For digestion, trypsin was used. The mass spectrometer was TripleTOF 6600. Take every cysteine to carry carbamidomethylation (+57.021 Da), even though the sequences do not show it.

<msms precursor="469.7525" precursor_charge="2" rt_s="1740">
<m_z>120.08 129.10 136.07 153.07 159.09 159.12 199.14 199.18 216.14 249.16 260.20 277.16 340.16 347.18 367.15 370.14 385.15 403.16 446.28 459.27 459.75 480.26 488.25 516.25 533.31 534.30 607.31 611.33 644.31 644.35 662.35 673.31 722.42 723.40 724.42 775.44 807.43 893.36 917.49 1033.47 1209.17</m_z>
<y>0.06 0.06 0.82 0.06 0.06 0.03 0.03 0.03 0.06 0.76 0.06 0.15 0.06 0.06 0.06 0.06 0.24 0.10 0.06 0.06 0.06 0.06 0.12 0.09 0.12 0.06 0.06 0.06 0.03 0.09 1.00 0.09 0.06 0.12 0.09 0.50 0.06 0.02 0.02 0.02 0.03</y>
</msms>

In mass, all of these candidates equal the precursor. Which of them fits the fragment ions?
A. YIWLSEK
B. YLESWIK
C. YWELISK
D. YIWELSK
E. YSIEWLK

Choice B (YLESWIK). Per candidate, the matched b and y ions number 3 for A, 6 for B, 1 for C, 3 for D and 3 for E.

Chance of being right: 98%
Marked peaks: y5 (662.35), Imm-Y (136.07), a2 (249.16), y6 (775.44), b2 (277.16), y4 (533.31), y5-H2O (644.35), Imm-W (159.09), y2 (260.20), y3 (446.28)